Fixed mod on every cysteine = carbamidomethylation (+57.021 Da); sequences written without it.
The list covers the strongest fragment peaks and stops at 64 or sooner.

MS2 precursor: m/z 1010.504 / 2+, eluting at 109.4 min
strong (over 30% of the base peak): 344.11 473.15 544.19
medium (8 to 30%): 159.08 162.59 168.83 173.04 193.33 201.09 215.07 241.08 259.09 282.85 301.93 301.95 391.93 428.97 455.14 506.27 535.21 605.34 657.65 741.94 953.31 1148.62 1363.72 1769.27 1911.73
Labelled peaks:
506.27 → y4
605.34 → y5 +V
1148.62 → y10
1363.72 → y12 +SQ
215.07 → b2 +[Formyl]-DA
344.11 → b3 +E
473.15 → b4 +E
544.19 → b5 +A
455.14 → b4-H2O
201.09 → internal AE
241.08 → internal EE-H2O
259.09 → internal EE
Potential peptides:
* [Formyl]-DAEEAISQTIDTIVDMIK (40%)
Observed mass: 2018.993 Da

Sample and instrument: The material is from Homo sapiens. The sample: strain: MDA-MB-231; material: conditioned medium (secretome); health: breast cancer; time: 48 h conditioning. Protein digestion was performed with trypsin. Acquisition instrument: Q Exactive HF.